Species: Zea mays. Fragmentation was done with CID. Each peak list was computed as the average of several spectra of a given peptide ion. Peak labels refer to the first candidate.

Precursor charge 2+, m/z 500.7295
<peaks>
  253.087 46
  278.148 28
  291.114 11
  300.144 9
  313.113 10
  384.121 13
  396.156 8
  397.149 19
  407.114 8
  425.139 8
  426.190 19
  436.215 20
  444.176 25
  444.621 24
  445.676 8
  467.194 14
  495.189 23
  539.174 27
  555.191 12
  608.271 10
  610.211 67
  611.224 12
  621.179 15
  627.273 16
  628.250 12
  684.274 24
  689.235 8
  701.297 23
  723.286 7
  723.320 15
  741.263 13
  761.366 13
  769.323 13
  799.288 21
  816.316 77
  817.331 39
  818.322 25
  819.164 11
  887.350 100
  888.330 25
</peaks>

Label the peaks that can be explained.
278.148 = y2, 701.297 = y6, 816.316 = y7, 887.350 = y8, 444.176 = y8^2, 300.144 = b3, 608.271 = b6, 723.320 = b7, 684.274 = y6-NH3, 799.288 = y7-NH3, 384.121 = internal HDM, 817.331 = y7 13C, 818.322 = y7 13C2

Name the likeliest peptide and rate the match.
LADGNHDMK
Est. probability: 99%

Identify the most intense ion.
Assignment for m/z 887.350: y8, i.e. the last 8 residues (ADGNHDMK), charge 1+.

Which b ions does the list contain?
b3, b6 and b7.

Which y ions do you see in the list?
y2, y6, y7 and y8.

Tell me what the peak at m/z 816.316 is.
The peak at m/z 816.316 comes from y7, that is, the last 7 residues (DGNHDMK), charge 1+.